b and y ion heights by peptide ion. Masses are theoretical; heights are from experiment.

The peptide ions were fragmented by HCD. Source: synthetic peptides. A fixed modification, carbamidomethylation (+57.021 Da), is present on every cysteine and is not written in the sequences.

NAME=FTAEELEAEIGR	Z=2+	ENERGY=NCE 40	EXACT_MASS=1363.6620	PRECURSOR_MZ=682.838
# peak_mz;int;label
175.1190;1.000;y1
232.1404;0.328;y2
249.1234;0.313;b2
320.1605;0.045;b3
345.2245;0.627;y3
449.2031;0.030;b4
474.2671;0.254;y4
545.3042;0.896;y5
674.3468;0.746;y6
787.4308;0.791;y7
916.4734;0.642;y8
1045.5160;0.403;y9
1116.5531;0.582;y10
1217.6008;0.090;y11

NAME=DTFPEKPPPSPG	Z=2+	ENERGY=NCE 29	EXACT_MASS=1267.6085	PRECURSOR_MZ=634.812
# peak_mz;int;label
173.0921;0.990;y2
217.0819;0.210;b2
260.1241;0.040;y3
357.1768;0.050;y4
364.1503;0.040;b3
408.2003;0.010;b7^2+
453.2400;1.000;y9^2+
454.2296;0.100;y5
456.7267;0.030;b8^2+
461.2031;0.030;b4
526.7742;0.330;y10^2+
551.2824;0.700;y6
590.2457;0.030;b5
679.3774;0.090;y7
718.3406;0.030;b6
808.4199;0.080;y8
815.3934;0.020;b7
905.4727;0.970;y9
1052.5411;0.060;y10
1096.5310;0.190;b10

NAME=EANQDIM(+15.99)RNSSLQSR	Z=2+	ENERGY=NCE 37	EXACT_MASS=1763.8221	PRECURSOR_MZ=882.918
# peak_mz;int;label
175.1190;1.000;y1
201.0870;0.138;b2
262.1510;0.414;y2
315.1299;0.138;b3
390.2096;0.172;y3
474.2545;0.172;y8^2+
503.2936;0.276;y4
558.2155;0.172;b5
590.3256;0.345;y5
604.3142;0.448;y10^2+
677.3577;0.586;y6
791.4006;0.828;y7
818.3970;0.138;y14^2+

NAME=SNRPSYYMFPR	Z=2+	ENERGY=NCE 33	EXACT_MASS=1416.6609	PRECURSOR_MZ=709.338
# peak_mz;int;label
175.1190;0.180;y1
202.0822;0.150;b2
272.1717;0.180;y2
358.1833;0.450;b3
419.2401;0.070;y3
434.7010;0.040;b7^2+
500.2213;0.010;b8^2+
530.7497;0.080;y8^2+
550.2806;0.080;y4
608.8002;0.080;y9^2+
665.8217;0.030;y10^2+
705.3315;0.060;b6
713.3439;0.120;y5
868.3948;0.120;b7
876.4073;0.080;y6
963.4393;0.110;y7
999.4353;0.220;b8
1060.4921;1.000;y8
1146.5037;0.260;b9
1243.5564;0.040;b10

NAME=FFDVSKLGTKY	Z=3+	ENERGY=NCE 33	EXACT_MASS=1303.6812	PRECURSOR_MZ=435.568
# peak_mz;int;label
182.0812;0.400;y1
295.1441;0.130;b2
310.1761;0.290;y2
398.7318;0.190;y7^2+
410.1711;0.180;b3
411.2238;0.080;y3
448.2660;0.220;y8^2+
468.2453;0.480;y4
505.7795;0.340;y9^2+
562.3110;0.030;b10^2+
579.3137;0.170;y10^2+
581.3293;0.490;y5
709.4243;0.250;y6
796.4564;1.000;y7
895.5247;0.260;y8
1010.5517;0.150;y9

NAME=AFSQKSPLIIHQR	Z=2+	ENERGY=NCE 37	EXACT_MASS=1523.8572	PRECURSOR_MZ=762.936
# peak_mz;int;label
175.1190;0.190;y1
219.1128;0.350;b2
303.1775;0.100;y2
306.1448;0.080;b3
434.2034;0.020;b4
438.7743;0.050;y7^2+
440.2365;0.200;y3
553.3205;0.200;y4
649.3304;0.080;b6
666.4045;0.120;y5
779.4886;0.080;y6
876.5414;1.000;y7
963.5734;0.900;y8
1091.6683;0.330;y9
1219.7269;0.050;y10
1306.7590;0.090;y11

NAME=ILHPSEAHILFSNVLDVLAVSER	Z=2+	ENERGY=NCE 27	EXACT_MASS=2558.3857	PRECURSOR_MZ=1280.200
# peak_mz;int;label
175.1190;0.128;y1
364.2343;0.615;b3
391.1936;0.231;y3
490.2620;0.064;y4
561.2991;0.128;y5
674.3832;0.077;y6
677.3617;0.154;b6
748.3988;0.295;b7
773.4516;0.385;y7
885.4577;0.269;b8
888.4785;0.103;y8
893.9780;0.026;b16^2+
943.5121;0.038;b17^2+
998.5418;0.385;b9
1001.5626;0.090;y9
1050.0602;0.038;y19^2+
1098.5865;1.000;y20^2+
1100.6310;0.051;y10
1111.6259;0.244;b10
1167.1161;0.628;y21^2+
1214.6740;0.090;y11
1223.6581;0.077;y22^2+
1301.7059;0.218;y12
1345.7263;0.038;b12
1448.7744;0.192;y13
1558.8376;0.051;b14
1561.8584;0.372;y14
1671.9218;0.038;b15
1674.9425;0.154;y15
1786.9486;0.128;b16
1812.0015;0.154;y16
1883.0386;0.064;y17
1886.0171;0.026;b17
1999.1011;0.038;b18